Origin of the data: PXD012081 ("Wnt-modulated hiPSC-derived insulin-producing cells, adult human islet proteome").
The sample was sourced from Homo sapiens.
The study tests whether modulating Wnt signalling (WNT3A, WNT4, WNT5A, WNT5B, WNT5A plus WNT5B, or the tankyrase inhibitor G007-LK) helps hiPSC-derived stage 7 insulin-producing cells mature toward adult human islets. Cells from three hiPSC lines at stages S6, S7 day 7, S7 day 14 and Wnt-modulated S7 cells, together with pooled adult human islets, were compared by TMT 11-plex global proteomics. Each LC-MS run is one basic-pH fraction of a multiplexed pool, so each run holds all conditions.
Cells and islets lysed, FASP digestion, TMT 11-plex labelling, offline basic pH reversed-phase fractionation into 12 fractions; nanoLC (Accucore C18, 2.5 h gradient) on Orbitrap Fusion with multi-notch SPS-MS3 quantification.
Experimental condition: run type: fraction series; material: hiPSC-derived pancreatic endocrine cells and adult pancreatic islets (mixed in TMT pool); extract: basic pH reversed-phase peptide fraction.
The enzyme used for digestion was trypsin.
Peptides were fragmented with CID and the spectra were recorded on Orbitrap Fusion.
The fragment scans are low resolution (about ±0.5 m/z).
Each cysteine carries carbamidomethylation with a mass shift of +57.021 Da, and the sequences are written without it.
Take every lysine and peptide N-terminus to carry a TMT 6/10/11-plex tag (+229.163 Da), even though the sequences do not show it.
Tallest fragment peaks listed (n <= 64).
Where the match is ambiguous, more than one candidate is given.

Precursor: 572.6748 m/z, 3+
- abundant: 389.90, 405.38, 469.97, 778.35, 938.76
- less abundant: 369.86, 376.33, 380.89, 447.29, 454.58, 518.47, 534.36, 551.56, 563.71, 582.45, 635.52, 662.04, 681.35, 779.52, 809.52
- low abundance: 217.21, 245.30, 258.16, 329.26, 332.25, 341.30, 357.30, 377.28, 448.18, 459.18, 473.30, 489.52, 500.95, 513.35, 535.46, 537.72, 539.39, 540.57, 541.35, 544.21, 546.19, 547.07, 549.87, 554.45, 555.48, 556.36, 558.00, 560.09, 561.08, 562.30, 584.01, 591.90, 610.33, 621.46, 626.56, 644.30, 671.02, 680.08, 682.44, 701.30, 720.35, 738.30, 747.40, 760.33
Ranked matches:
1. VPGVVGAEPFSAK - 0.99
Mods: only the fixed ones | Mass error: +0.1 ppm | Intensity explained: 71% | Bonds covered: 8 of 12 | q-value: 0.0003 | Protein's organism: Homo sapiens | Precursor neutral mass: 1715.003 Da
Ions assigned: {"b1": 329.26, "b6²⁺": 369.86, "y1": 376.33, "y1 13C": 377.28, "y5²⁺": 389.90, "b7²⁺": 405.38, "y2": 447.29, "y2 13C": 448.18, "y6²⁺": 454.58, "b8²⁺": 469.97, "y8²⁺ or b9²⁺": 518.47, "y3": 534.36, "y3 13C": 535.46, "b4": 582.45, "b11²⁺": 635.52, "b12-H2O²⁺": 662.04, "y4 or b5": 681.35, "y5": 778.35, "y5 13C": 779.52, "b7": 809.52, "b8": 938.76}